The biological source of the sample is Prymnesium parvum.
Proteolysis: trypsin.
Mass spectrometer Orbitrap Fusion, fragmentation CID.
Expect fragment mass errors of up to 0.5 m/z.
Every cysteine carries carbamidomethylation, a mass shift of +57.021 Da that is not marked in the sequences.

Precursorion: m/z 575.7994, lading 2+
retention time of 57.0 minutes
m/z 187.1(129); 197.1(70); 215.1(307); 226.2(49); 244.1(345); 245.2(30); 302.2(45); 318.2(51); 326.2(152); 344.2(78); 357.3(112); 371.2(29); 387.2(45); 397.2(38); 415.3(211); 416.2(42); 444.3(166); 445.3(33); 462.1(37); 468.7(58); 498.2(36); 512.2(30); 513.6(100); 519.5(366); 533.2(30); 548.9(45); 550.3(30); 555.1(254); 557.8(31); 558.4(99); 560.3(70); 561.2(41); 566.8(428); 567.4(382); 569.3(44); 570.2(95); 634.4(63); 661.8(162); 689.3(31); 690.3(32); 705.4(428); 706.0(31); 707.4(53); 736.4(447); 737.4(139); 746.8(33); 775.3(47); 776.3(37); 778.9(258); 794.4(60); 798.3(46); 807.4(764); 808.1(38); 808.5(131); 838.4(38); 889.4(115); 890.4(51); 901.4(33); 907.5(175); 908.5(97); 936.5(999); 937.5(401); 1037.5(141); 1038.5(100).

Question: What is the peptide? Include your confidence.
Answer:
- ITEAYESLPK | 99%

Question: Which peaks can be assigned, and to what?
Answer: {"244.1": "y2", "357.3": "y3", "444.3": "y4", "736.4": "y6", "807.4": "y7", "936.5": "y8", "1037.5": "y9", "519.5": "y9^2+", "215.1": "b2", "344.2": "b3", "415.3": "b4", "707.4": "b6", "794.4": "b7", "907.5": "b8", "226.2": "y2-H2O", "197.1": "b2-H2O", "326.2": "b3-H2O", "397.2": "b4-H2O", "560.3": "b5-H2O", "689.3": "b6-H2O", "889.4": "b8-H2O", "187.1": "a2", "387.2": "a4", "550.3": "a5", "566.8": "precursor-H2O^2+", "416.2": "b4 13C", "445.3": "y4 13C", "737.4": "y6 13C", "890.4": "b8-H2O 13C", "908.5": "b8 13C", "937.5": "y8 13C", "1038.5": "y9 13C"}

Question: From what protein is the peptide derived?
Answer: Uncharacterized protein (AB1Y20_021938, A0AB34JHC7), residues 133 to 142.